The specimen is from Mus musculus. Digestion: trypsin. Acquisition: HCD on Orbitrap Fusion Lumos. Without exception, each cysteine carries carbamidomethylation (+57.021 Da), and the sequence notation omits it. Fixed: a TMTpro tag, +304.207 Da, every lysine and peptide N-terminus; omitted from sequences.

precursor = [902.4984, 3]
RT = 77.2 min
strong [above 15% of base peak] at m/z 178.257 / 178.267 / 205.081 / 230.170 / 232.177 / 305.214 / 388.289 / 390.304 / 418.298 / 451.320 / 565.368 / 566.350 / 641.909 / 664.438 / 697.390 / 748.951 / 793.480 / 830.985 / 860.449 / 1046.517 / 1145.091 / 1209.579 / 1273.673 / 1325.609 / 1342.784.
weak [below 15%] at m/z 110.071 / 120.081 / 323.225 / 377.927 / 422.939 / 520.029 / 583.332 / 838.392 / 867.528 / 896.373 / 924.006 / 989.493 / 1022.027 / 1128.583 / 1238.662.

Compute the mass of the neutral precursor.
2704.473 Da, i.e. (m/z − 1.00728) × 3.

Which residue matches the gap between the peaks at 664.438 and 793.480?
With a residue mass of 129.043, glutamate (E) matches the gap of 129.042.

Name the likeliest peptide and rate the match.
IFVEGKVDYGEYMDK - confident

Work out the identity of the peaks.
120.081 imm(F), 305.214 cleaved tag, 390.304 a1, 418.298 b1, 451.320 y1, 565.368 b2, 566.350 y2, 641.909 b6^2, 664.438 b3, 697.390 y3, 748.951 b8^2, 793.480 b4, 860.449 y4, 989.493 y5, 1046.517 y6, 1209.579 y7

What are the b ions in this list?
b1, b2, b3, b4, b6 and b8.